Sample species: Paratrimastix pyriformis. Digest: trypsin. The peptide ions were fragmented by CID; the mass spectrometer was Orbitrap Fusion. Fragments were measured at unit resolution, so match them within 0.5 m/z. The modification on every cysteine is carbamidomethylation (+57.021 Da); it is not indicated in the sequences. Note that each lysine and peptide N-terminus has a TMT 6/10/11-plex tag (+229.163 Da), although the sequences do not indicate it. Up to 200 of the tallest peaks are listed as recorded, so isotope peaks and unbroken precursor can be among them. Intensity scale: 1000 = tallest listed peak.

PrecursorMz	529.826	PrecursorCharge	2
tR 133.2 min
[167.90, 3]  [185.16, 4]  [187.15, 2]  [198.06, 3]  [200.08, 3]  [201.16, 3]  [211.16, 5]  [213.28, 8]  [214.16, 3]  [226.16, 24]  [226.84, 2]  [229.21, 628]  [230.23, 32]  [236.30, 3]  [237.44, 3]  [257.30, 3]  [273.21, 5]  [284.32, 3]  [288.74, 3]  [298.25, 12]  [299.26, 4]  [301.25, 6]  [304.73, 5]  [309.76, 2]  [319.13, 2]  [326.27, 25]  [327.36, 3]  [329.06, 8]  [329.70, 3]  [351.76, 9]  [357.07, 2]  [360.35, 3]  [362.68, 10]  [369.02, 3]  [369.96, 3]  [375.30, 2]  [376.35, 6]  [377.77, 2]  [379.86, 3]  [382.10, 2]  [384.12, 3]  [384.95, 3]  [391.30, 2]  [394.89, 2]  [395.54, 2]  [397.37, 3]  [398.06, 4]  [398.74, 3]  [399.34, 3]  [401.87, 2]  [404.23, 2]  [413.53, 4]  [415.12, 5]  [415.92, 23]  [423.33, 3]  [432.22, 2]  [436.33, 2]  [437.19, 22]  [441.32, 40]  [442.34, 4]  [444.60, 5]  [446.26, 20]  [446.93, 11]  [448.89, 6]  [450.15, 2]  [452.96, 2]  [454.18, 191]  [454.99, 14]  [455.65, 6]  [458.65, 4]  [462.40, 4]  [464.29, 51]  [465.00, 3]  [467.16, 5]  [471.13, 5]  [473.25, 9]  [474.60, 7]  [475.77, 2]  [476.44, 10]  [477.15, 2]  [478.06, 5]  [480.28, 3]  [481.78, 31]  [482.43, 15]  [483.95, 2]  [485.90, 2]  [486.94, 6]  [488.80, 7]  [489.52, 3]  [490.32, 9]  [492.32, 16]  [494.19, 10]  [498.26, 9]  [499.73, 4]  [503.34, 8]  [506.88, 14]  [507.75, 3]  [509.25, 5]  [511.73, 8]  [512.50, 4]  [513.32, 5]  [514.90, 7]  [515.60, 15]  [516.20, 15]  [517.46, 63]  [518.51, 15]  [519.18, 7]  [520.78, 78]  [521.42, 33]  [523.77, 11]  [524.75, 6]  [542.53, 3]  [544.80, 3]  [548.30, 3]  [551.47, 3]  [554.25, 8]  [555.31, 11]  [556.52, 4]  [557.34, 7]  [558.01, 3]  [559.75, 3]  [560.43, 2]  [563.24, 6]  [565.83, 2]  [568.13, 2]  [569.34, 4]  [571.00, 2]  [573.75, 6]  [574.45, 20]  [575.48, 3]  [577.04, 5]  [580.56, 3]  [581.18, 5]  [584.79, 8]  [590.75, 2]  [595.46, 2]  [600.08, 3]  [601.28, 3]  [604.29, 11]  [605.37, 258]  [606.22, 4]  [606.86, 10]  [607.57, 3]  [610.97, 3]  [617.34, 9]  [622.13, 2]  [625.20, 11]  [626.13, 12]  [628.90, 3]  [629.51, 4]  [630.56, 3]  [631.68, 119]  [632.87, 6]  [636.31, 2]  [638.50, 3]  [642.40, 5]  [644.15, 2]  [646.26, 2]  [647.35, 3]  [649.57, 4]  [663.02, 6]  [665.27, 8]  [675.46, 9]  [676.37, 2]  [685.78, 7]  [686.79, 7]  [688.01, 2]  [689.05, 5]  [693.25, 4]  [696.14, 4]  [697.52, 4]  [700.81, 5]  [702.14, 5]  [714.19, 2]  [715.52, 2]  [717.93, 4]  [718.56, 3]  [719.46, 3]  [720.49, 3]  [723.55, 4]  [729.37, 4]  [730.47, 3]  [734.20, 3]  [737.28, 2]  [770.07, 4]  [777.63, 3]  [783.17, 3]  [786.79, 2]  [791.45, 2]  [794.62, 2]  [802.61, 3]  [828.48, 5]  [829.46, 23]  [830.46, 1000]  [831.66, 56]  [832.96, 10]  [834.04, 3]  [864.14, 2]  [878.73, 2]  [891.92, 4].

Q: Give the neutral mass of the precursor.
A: M = (m/z − 1.00728) × 2 = 1057.637 Da.

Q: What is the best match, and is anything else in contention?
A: VYIPQPL
ID confidence: probable
Could also be: none

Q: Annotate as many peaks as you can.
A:
mz,ion
229.21,y2
437.19,y4-NH3
454.18,y4
454.99,y4 iso1
464.29,a2
520.78,prec-H2O++
605.37,b3
606.22,b3 iso1
830.46,b5
831.66,b5 iso1